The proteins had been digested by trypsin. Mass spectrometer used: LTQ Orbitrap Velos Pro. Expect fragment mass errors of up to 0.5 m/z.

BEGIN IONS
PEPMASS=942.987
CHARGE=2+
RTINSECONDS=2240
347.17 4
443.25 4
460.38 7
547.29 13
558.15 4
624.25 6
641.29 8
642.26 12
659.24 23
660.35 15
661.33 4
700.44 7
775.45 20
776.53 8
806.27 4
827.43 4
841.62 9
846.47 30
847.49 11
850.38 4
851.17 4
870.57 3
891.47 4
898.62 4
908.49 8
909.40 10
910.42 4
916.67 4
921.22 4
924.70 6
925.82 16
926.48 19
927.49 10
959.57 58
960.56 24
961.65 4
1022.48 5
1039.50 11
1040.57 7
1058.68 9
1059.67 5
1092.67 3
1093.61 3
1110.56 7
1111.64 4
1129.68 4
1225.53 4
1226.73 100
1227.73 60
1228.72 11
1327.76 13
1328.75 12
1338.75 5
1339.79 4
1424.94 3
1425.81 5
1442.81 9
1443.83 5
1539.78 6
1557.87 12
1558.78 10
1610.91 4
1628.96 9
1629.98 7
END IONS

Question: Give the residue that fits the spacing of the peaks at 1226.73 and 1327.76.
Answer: Spacing 101.03 -> threonine (T), residue mass 101.05.

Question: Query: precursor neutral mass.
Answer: M = (m/z − 1.00728) × 2 = 1883.959 Da.

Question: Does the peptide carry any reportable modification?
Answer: The answer is no.

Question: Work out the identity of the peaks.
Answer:
347.17: y3 +ATR
460.38: y4 +L
547.29: y5 +S
775.45: y7 +DL
846.47: y8 +A
959.57: y9 +L
1058.68: y10 +V
1129.68: y11 +A
1226.73: y12 +P
1327.76: y13 +T
1442.81: y14 +D
1557.87: y15 +D
1628.96: y16 +A
850.38: y17++ +A
558.15: b6
659.24: b7 +T
827.43: b9 +PA
926.48: b10 +V
1039.50: b11 +L
1110.56: b12 +A
1225.53: b13 +D
1338.75: b14 +L
1539.78: y15-H2O
1610.91: y16-H2O
841.62: y17-H2O++
641.29: b7-H2O
642.26: b7-NH3
908.49: b10-H2O
909.40: b10-NH3
1022.48: b11-NH3
1092.67: b12-H2O
776.53: y7 M+1
847.49: y8 M+1
910.42: b10-NH3 M+1
927.49: b10 M+1
960.56: y9 M+1
1059.67: y10 M+1
1227.73: y12 M+1
1328.75: y13 M+1
1339.79: b14 M+1
1443.83: y14 M+1
1558.78: y15 M+1
1629.98: y16 M+1

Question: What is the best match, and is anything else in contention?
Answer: NAAADDTPAVLADLSLATR [99%]

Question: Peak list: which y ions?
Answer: y3, y4, y5, y7, y8, y9, y10, y11, y12, y13, y14, y15, y16 and y17.

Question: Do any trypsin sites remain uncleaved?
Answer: No missed cleavages.

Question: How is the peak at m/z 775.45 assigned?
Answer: m/z 775.45: y7, the last 7 residues (DLSLATR), charge 1+.